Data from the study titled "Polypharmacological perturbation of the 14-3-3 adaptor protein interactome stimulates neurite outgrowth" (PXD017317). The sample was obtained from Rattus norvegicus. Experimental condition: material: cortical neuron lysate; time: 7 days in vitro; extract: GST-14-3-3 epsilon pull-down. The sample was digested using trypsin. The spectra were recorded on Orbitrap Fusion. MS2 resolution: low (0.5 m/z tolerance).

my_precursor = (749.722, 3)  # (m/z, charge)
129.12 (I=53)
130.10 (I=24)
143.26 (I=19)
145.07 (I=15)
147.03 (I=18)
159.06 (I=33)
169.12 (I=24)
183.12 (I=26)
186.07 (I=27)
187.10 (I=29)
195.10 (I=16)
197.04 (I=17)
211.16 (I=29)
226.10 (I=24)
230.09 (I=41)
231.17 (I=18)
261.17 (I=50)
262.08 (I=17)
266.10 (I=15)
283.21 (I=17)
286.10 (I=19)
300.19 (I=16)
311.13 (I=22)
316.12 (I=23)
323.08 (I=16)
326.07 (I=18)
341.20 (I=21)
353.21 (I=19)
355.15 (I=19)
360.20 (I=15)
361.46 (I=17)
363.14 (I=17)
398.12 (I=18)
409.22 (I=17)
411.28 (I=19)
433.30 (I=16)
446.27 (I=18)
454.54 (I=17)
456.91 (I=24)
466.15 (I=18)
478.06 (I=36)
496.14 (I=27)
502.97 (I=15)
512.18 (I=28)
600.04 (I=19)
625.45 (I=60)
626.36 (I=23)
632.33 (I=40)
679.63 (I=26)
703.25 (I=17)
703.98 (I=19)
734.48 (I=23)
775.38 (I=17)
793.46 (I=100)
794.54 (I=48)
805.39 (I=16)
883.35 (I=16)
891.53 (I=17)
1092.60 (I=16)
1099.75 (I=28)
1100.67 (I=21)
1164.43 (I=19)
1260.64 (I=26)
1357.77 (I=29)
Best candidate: LPVSVEPAPPPAGGSSTAASNVNK - firm, 99%
Mods: none; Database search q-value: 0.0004; Organism: Rattus norvegicus; Order not fixed by the main ion series: L1-P2, V3-E6, P7-A8, P11-A12, G13-S15, S16-T17, A19-N21
Fragment matches: 129.12: y1-H2O; 147.03: y1; 183.12: a2; 211.16: b2; 261.17: y2; 360.20: y3; 625.45: b6; 626.36: b6 13C; 632.33: y6; 679.63: y15²⁺; 703.25: y7; 775.38: b8-H2O; 793.46: b8; 794.54: b8 13C; 891.53: y9; 1092.60: y12; 1260.64: y14; 1357.77: y15